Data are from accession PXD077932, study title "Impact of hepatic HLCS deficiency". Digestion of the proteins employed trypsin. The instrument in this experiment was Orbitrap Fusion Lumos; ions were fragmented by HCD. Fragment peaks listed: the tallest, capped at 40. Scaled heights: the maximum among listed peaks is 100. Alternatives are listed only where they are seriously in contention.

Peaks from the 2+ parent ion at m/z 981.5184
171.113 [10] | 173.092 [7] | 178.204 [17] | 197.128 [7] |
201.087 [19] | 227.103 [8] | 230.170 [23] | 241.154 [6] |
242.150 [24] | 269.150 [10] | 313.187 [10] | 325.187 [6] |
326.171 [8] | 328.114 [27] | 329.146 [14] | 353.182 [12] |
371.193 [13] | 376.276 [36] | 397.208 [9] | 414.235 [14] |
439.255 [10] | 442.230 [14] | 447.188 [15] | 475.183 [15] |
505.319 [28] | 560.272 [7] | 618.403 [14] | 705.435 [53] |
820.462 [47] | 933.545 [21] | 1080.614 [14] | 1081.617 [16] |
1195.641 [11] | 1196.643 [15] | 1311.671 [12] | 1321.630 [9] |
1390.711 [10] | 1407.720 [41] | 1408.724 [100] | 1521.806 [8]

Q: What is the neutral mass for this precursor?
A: 1961.022 Da, where the mass equals 2 times (m/z − 1.00728).

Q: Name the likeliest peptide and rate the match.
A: AELGALPDDFIDSLEK(tmt)
Assignment confidence: confident

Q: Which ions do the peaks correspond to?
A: 171.113 internal LG, 173.092 a2, 201.087 b2, 230.170 intact tag, 242.150 internal LGA, 326.171 internal LPD, 328.114 internal PDD, 353.182 b4-H2O, 371.193 b4, 376.276 y1, 397.208 internal ALPD, 414.235 a5, 442.230 b5, 475.183 internal PDDF, 505.319 y2, 618.403 y3, 705.435 y4, 820.462 y5, 933.545 y6, 1080.614 y7, 1081.617 y7 isotope, 1195.641 y8, 1196.643 y8 isotope, 1407.720 y10

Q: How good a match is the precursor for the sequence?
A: The theoretical m/z is 981.5171, which gives an error of +1.3 ppm.